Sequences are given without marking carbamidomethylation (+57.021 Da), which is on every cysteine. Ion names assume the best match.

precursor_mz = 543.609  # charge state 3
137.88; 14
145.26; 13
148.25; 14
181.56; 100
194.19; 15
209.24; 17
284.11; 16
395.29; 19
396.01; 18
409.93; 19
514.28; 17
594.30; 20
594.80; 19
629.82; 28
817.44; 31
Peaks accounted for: 817.44 y8; 594.30 y12(2+); 629.82 y13(2+) +A
Top hit: EAAVAGPSEPGGKTETK, probability 60%
Precursor neutral mass: 1627.805 Da

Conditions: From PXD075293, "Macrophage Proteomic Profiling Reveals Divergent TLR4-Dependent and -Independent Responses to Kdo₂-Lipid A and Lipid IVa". Source organism: Mus musculus. Recorded for this sample: strain: immortalized bone-marrow-derived macrophages (iBMDM); material: cells; genotype: AOAH knockout; treatment: Pam3CSK4 priming then transfected Kdo2-lipid A (double stimulation); time: 6 h priming then 24 h transfection. Protein digestion was performed with trypsin. Fragmentation by HCD; spectra measured on LTQ Orbitrap Elite.